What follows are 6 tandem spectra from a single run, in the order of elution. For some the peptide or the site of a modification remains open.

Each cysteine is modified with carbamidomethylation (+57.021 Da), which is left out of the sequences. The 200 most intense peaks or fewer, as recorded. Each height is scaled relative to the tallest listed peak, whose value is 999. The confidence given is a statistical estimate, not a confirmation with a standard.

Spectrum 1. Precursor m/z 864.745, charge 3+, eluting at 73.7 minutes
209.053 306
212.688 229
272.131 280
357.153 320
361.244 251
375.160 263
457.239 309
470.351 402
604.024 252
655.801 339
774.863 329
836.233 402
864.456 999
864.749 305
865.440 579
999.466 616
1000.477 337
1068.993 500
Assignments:
272.131 b2
457.239 y3
774.863 b14^2+
864.749 precursor^3+
999.466 b9
1000.477 b9 isotope
Candidates, best first:
#1 DRDPIVSTDVGQHQMWAAQYFK (0.60)
Observed mass: 2591.213 Da

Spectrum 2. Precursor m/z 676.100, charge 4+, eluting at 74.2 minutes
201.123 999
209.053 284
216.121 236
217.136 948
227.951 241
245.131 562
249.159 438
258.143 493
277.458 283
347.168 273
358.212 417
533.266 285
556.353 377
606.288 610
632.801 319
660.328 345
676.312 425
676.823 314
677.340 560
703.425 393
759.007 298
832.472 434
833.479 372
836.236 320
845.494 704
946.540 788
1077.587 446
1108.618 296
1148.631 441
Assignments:
201.123 b2
258.143 b3
347.168 internal AAFG
556.353 y5
703.425 y6
845.494 y8
946.540 y9
1077.587 y10
1148.631 y11
Candidates, best first:
#1 TVGIVGEHLTGAEM[+15.9949]AAAMTAAFGKPVR (0.90)
Modified residues: oxidation on M14
Monoisotopic mass: 2700.3727 Da
Observed mass: 2700.371 Da

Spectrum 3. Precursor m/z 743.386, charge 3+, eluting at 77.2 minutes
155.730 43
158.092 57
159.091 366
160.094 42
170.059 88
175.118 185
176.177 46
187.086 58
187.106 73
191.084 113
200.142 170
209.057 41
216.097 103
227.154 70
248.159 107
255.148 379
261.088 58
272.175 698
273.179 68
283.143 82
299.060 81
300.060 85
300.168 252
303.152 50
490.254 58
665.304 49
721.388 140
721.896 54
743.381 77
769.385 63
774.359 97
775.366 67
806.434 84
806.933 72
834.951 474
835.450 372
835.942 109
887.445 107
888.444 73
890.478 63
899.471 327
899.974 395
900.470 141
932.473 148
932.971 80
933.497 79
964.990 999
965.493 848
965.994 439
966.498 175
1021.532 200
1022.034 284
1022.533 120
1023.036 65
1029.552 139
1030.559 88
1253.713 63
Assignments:
158.092 y1-NH3
159.091 imm(W)
160.094 imm(W) isotope
175.118 y1
187.106 internal VS
261.088 internal ME
272.175 a2
273.179 a2 isotope
300.168 b2
490.254 y4
721.388 y13^2+
721.896 y13^2+ isotope
743.381 precursor^3+
806.434 y15^2+
806.933 y15^2+ isotope
834.951 y16^2+
835.450 y16^2+ isotope
899.471 y17^2+
899.974 y17^2+ isotope
900.470 y17^2+ 2nd isotope
964.990 y18^2+
965.493 y18^2+ isotope
965.994 y18^2+ 2nd isotope
966.498 y18^2+ 3rd isotope
1021.532 y19^2+
1022.034 y19^2+ isotope
1022.533 y19^2+ 2nd isotope
1023.036 y19^2+ 3rd isotope
1029.552 y9
1030.559 y9 isotope
Candidates, best first:
#1 WLMEGGIGQARPLSIEEVSR (0.90)
Modified residues: none
Monoisotopic mass: 2227.1419 Da
Observed mass: 2227.136 Da

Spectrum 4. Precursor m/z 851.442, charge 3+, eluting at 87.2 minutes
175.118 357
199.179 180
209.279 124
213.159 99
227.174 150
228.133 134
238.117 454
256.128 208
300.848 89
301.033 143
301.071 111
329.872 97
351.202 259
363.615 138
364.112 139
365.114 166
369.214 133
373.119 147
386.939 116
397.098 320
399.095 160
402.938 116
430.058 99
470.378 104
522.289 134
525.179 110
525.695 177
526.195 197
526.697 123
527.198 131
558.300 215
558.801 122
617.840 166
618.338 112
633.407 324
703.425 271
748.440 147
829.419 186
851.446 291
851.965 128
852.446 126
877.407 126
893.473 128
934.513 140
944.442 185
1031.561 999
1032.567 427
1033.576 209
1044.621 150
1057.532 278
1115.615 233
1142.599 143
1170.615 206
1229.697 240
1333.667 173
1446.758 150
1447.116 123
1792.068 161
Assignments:
175.118 y1
199.179 a2
227.174 b2
558.300 b12^2+
558.801 b12^2+ isotope
633.407 y5
748.440 y6
851.446 precursor^3+
934.513 y7
1031.561 y8
1032.567 y8 isotope
1033.576 y8 2nd isotope
1115.615 b12
1142.599 y9-NH3
Candidates, best first:
#1 LLTAAHHAGSVGFMQPWDFVVIR (0.90)
Modified residues: none
Monoisotopic mass: 2551.3158 Da
Observed mass: 2551.304 Da

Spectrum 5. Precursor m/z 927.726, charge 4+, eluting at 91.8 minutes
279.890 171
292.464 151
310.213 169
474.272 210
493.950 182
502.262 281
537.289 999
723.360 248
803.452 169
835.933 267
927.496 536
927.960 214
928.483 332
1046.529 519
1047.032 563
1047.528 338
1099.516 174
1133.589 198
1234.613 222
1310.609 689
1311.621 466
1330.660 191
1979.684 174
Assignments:
310.213 internal PVL
502.262 b9-H2O^2+
537.289 y4
835.933 b15^2+
1310.609 y11
1311.621 y11 isotope
1330.660 b12
Candidates, best first:
#1 LKGHVVEEEPDPVLQLPVSAFIPEDFVADPHQR (0.60)
Observed mass: 3706.875 Da

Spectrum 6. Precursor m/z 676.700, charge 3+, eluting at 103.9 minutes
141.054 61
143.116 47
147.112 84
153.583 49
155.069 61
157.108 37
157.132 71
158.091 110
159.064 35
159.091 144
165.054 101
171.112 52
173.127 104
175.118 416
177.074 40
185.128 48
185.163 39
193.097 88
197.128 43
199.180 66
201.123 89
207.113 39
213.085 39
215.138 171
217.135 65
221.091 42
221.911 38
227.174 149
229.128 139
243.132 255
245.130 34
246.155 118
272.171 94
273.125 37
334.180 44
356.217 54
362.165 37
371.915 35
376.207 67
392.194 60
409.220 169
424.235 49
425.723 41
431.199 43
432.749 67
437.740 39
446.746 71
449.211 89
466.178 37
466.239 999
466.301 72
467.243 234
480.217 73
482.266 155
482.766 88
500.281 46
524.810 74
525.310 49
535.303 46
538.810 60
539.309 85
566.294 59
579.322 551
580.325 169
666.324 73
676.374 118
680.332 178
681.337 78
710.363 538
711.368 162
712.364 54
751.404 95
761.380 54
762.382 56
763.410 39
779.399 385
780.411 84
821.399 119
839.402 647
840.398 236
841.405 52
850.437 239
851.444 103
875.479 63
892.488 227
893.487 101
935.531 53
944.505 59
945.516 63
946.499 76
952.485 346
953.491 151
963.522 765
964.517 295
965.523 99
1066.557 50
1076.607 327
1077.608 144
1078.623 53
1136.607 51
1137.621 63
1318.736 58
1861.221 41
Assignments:
143.116 internal LG-CO
157.108 y1-H2O
157.132 internal LA-CO
158.091 y1-NH3
171.112 internal LG
173.127 a2
175.118 y1
185.128 internal LA
193.097 internal GY-CO
199.180 internal IL-CO
201.123 b2
215.138 internal LE-CO
217.135 internal ML-CO
221.091 internal GY
227.174 internal IL
229.128 y2-NH3
243.132 internal LE
245.130 internal ML
246.155 y2
356.217 internal ILE
392.194 y3-NH3
409.220 y3
437.740 b8-H2O^2+
446.746 b8^2+
449.211 y4-NH3
466.239 y4
467.243 y4 isotope
480.217 internal VEHN
482.266 b9^2+
482.766 b9^2+ isotope
538.810 b10^2+
566.294 b5
579.322 y5
580.325 y5 isotope
680.332 b6
681.337 b6 isotope
710.363 y6
711.368 y6 isotope
751.404 a7
761.380 b7-H2O
762.382 b7-NH3
779.399 b7
821.399 y7-H2O
839.402 y7
840.398 y7 isotope
841.405 y7 2nd isotope
892.488 b8
893.487 b8 isotope
935.531 a9
945.516 b9-H2O
946.499 b9-NH3
952.485 y8
953.491 y8 isotope
963.522 b9
964.517 b9 isotope
965.523 b9 2nd isotope
1076.607 b10
1077.608 b10 isotope
1136.607 y10
1318.736 b12
Candidates, best first:
#1 LSVEHNVLAILEMLGYAR (0.99)
Modified residues: none
Monoisotopic mass: 2027.0874 Da
Observed mass: 2027.078 Da

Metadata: In terms of species, the sample is from Nitrospira moscoviensis. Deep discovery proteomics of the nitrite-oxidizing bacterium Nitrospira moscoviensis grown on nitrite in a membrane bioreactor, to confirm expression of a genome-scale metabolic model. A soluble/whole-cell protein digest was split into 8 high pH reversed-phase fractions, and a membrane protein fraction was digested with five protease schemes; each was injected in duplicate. Conditions of this sample: run type: fraction series; strain: M-1; genome: NZ_CP011801.1; material: cells; medium: NOB mineral salts medium with nitrite; setting: membrane bioreactor, steady state; extract: soluble protein fraction, high pH reversed-phase fractionated; fraction: high pH fraction 8. Digestion of the proteins employed trypsin. Measurements were performed with Q Exactive as the instrument.